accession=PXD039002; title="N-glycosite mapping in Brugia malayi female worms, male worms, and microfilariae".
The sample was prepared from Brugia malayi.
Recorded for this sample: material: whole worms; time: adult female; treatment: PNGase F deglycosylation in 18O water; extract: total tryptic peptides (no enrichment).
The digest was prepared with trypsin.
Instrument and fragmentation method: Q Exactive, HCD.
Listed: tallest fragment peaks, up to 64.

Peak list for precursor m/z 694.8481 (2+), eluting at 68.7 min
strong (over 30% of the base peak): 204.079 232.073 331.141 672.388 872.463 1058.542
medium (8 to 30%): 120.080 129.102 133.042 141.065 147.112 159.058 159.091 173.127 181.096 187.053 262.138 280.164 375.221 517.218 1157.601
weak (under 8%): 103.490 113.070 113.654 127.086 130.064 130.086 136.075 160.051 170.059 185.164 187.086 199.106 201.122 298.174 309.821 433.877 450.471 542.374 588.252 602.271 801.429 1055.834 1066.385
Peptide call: C[Carbamidomethyl]AVWAEPTVIDK
Assignment confidence: near certain, 99%
Next best: none
Mods: carbamidomethylation on C1
Formula: C62H97N15O19S
Calculated mass: 1387.6806 Da
Mass error: +0.8 ppm
Bond coverage: 8 of 11
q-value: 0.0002
Neutral mass: 1387.682 Da
Residues whose order the peaks leave open: C1-A2, P7-V9
Matched peaks:
  129.10 y1-H2O
  130.09 y1-NH3
  133.04 a1
  147.11 y1
  159.09 Imm-W
  173.13 internal TV-CO
  181.10 internal PT-H2O
  199.11 internal PT
  201.12 internal TV
  204.08 a2
  232.07 b2
  262.14 y2
  280.16 internal PTV-H2O
  298.17 internal PTV
  331.14 b3
  375.22 y3
  517.22 b4
  588.25 b5
  672.39 y6
  801.43 y7
  872.46 y8
  1058.54 y9
  1157.60 y10